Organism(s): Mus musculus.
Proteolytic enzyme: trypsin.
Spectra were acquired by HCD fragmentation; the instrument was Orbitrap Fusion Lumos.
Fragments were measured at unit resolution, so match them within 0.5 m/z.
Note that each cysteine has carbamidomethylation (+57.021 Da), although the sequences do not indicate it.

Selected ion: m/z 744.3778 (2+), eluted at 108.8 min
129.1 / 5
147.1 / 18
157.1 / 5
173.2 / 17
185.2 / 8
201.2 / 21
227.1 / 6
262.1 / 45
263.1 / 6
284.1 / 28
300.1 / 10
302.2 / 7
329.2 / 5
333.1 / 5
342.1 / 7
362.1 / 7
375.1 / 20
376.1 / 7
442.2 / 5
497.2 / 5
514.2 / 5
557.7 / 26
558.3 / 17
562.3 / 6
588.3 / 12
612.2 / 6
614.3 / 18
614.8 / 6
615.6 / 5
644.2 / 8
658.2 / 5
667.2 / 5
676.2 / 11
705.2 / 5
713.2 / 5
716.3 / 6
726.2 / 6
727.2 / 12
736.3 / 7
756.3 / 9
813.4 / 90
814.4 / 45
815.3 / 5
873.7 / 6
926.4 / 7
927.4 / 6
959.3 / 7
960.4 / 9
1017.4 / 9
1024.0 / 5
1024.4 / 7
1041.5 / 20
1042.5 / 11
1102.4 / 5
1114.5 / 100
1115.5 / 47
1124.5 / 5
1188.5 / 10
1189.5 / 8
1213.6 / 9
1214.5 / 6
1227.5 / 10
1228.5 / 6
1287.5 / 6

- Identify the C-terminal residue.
  K, lysine.

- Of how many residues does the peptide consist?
  Length: 13 residues.

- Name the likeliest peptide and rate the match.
  SLVM[Oxidation]DIGPYYSVK (confidence 0.99)

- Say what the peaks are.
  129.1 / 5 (y1-H2O)
147.1 / 18 (y1)
157.1 / 5 (unassigned)
173.2 / 17 (a2)
185.2 / 8 (unassigned)
201.2 / 21 (b2)
227.1 / 6 (unassigned)
262.1 / 45 (unassigned)
263.1 / 6 (unassigned)
284.1 / 28 (unassigned)
300.1 / 10 (b3)
302.2 / 7 (unassigned)
329.2 / 5 (unassigned)
333.1 / 5 (y3)
342.1 / 7 (unassigned)
362.1 / 7 (unassigned)
375.1 / 20 (unassigned)
376.1 / 7 (unassigned)
442.2 / 5 (unassigned)
497.2 / 5 (unassigned)
514.2 / 5 (unassigned)
557.7 / 26 (unassigned)
558.3 / 17 (unassigned)
562.3 / 6 (b5)
588.3 / 12 (unassigned)
612.2 / 6 (unassigned)
614.3 / 18 (unassigned)
614.8 / 6 (unassigned)
615.6 / 5 (unassigned)
644.2 / 8 (y11 2+)
658.2 / 5 (b6-NH3)
667.2 / 5 (unassigned)
676.2 / 11 (unassigned)
705.2 / 5 (unassigned)
713.2 / 5 (unassigned)
716.3 / 6 (unassigned)
726.2 / 6 (unassigned)
727.2 / 12 (unassigned)
736.3 / 7 (unassigned)
756.3 / 9 (y6)
813.4 / 90 (y7)
814.4 / 45 (y7 isotope)
815.3 / 5 (unassigned)
873.7 / 6 (unassigned)
926.4 / 7 (y8)
927.4 / 6 (unassigned)
959.3 / 7 (unassigned)
960.4 / 9 (unassigned)
1017.4 / 9 (unassigned)
1024.0 / 5 (unassigned)
1024.4 / 7 (y9-NH3)
1041.5 / 20 (y9)
1042.5 / 11 (y9 isotope)
1102.4 / 5 (unassigned)
1114.5 / 100 (unassigned)
1115.5 / 47 (unassigned)
1124.5 / 5 (unassigned)
1188.5 / 10 (y10)
1189.5 / 8 (y10 isotope)
1213.6 / 9 (unassigned)
1214.5 / 6 (unassigned)
1227.5 / 10 (unassigned)
1228.5 / 6 (unassigned)
1287.5 / 6 (y11)

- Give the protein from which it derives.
  Ribonuclease P protein subunit p40 (Rpp40, Q8R1F9), residues 58 to 70.

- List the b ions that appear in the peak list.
  b2, b3 and b5.